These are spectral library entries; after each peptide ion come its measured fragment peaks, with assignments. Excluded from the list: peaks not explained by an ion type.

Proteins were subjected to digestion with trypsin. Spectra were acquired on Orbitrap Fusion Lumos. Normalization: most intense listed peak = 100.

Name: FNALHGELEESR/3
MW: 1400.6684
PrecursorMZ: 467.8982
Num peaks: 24
157.13 18 int. AL-CO
158.09 15 y_1-NH3
175.12 22 y_1
185.13 6 int. AL
186.09 16 int. NA
195.09 6 int. HG
234.12 5 a_2
245.09 8 b_2-NH3
251.15 6 int. LH
262.12 12 b_2
262.15 38 y_2
299.17 6 int. NAL
322.19 7 int. ALH
391.20 18 y_3
469.72 6 y_8-H2O^2
478.73 67 y_8^2
502.23 6 y_4-H2O
520.24 22 y_4
619.30 13 y_11-NH3^2
627.81 11 y_11^2
633.32 19 y_5
762.37 10 y_6
819.39 100 y_7
956.45 43 y_8
Conf.: 0.99

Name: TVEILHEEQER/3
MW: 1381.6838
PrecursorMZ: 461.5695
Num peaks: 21
173.13 100 a_2
175.12 13 y_1
201.12 16 b_2
215.14 34 int. EI-CO
223.16 3 int. LH-CO
229.12 9 int. VE
243.13 13 int. EI
251.15 8 int. LH
267.11 4 int. HE
330.17 5 b_3
414.19 54 y_6^2
432.22 6 y_3
470.73 17 y_7^2
527.27 6 y_8^2
561.27 16 y_4
582.79 14 y_9-H2O^2
591.79 9 y_9^2
672.29 4 y_5-H2O
690.31 48 y_5
827.37 44 y_6
940.45 24 y_7
Conf.: 0.99

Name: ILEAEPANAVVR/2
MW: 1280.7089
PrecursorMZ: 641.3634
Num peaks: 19
175.12 14 y_1
199.18 33 a_2
201.09 7 int. EA
215.14 7 int. LE-CO
227.18 28 b_2
243.13 6 int. LE
314.17 9 int. LEA
356.22 9 b_3
363.72 8 y_7^2
443.21 7 int. LEAE
453.24 8 int. PANAV
552.31 9 int. PANAVV
558.34 5 y_5
726.43 100 y_7
855.47 17 y_8
926.51 32 y_9
1037.53 6 y_10-H2O
1055.55 57 y_10
1168.62 7 y_11
Conf.: 0.99

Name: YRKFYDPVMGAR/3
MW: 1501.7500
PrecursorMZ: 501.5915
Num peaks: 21
136.08 56 Imm-Y
157.11 5 y_1-H2O
158.09 8 y_1-NH3
169.13 25 int. PV-CO
175.12 34 y_1
197.13 17 int. PV
209.10 5 y_4-NH3^2
213.09 8 int. DP
303.18 23 y_3
315.67 15 y_6^2
417.19 8 y_4-NH3
434.22 94 y_4
437.22 27 b_6^2
485.74 15 b_7^2
533.29 38 y_5
535.28 8 b_8^2
630.34 100 y_6
730.40 14 a_5
758.40 20 b_5
855.41 13 b_6-H2O
873.42 36 b_6
Conf.: 0.99

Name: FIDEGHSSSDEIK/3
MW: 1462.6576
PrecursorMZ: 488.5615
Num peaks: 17
129.10 65 y_1-H2O
130.09 39 y_1-NH3
147.11 69 y_1
233.16 100 a_2
260.19 40 y_2
261.15 9 b_2
411.16 16 int. EGHS
439.15 14 int. DEGH
451.71 21 y_8^2
480.22 23 y_9^2
535.74 9 y_10-H2O^2
544.74 16 y_10^2
593.25 10 y_11-H2O^2
602.25 63 y_11^2
678.32 17 y_6
765.36 50 y_7
902.42 11 y_8
Conf.: 0.99

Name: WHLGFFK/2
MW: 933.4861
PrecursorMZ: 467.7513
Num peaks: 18
110.07 49 Imm-H
120.08 100 Imm-F
129.10 82 y_1-H2O
130.09 46 y_1-NH3
147.11 53 y_1
159.09 46 Imm-W
223.15 14 int. HL-CO
251.15 12 int. HL
294.18 26 y_2
318.18 15 int. LGF
324.15 41 b_2
374.71 25 y_6^2
437.24 6 b_3
441.25 7 y_3
459.24 19 precursor-NH3^2
498.27 21 y_4
611.36 30 y_5
748.42 11 y_6
Conf.: 0.99